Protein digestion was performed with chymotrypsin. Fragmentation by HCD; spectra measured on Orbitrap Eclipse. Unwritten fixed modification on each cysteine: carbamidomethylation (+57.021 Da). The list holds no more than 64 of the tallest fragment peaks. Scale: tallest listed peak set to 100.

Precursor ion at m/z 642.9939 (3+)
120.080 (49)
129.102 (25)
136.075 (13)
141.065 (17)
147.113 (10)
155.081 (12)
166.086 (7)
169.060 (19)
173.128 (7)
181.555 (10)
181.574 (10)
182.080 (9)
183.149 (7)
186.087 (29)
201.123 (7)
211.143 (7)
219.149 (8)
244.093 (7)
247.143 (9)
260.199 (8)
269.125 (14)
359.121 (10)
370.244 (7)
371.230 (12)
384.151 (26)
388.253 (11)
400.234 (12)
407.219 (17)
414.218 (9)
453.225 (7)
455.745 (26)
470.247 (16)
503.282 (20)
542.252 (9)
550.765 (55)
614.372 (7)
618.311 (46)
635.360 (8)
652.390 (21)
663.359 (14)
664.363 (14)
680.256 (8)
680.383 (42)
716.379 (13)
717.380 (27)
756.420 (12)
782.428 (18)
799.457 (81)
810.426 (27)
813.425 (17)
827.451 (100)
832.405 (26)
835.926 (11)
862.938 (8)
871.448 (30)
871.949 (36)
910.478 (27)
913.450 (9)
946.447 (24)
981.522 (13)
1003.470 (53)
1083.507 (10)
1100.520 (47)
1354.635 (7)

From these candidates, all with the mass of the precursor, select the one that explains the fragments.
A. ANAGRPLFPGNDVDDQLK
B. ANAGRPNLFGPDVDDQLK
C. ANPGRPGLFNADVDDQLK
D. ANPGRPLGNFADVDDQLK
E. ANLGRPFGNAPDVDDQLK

ANAGRPLFPGNDVDDQLK, option A.

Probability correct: 99%
Peak identities: 147.113: y1, 260.199: y2, 388.253: y3, 503.282: y4, 618.311: y5, 717.380: y6, 832.405: y7, 946.447: y8, 1003.470: y9, 1100.520: y10, 550.765: y10(2+), 835.926: y15(2+), 871.448: y16(2+), 186.087: b2, 470.247: b5, 680.383: b7, 827.451: b8, 981.522: b10, 129.102: y1-18, 370.244: y3-18, 371.230: y3-17, 542.252: y10-17(2+), 862.938: y16-17(2+), 169.060: b2-17, 453.225: b5-17, 663.359: b7-17, 810.426: b8-17, 652.390: a7, 799.457: a8, 155.081: internal PG, 183.149: internal PL-28, 211.143: internal PL, 244.093: internal DQ, 269.125: internal PGN, 359.121: internal DDQ, 384.151: internal PGND, 120.080: immonium F, 871.949: y16(2+) M+1